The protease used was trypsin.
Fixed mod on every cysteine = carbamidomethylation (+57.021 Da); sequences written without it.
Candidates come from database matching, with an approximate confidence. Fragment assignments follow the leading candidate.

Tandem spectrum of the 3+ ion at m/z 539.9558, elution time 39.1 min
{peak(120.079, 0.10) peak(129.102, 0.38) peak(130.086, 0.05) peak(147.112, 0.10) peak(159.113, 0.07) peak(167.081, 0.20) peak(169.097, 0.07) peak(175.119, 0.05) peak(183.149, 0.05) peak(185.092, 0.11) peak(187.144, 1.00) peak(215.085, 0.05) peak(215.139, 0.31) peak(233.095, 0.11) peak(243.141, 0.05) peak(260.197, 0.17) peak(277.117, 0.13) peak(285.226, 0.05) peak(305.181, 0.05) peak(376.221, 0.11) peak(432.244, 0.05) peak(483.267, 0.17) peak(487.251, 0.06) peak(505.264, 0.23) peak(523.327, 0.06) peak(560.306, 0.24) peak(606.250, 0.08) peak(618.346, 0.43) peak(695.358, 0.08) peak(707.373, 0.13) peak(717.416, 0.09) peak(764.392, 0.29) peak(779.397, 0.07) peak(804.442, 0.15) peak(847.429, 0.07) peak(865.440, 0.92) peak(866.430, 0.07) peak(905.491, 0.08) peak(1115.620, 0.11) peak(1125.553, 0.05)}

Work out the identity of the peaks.
129.10: y1-H2O+, 130.09: y1-NH3+, 147.11: y1+, 233.10: a2+, 305.18: y3+, 376.22: y4+, 487.25: y5-H2O+, 505.26: y5+, 618.35: y6+, 695.36: b7-H2O+, 717.42: y7+, 804.44: y8+, 905.49: y9+, 1115.62: y11+

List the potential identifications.
EMGGKPLTSVIEAGTK
Confidence in the match: 0.99
Close rivals: none
Apparently also in the isolation window: TLTGFGAGDIK (2+, m/z 540.29): 215.14: b2+, 260.20: y2+, 432.24: y4+, 560.31: y6+, 707.37: y7+, 764.39: y8+, 865.44: y9+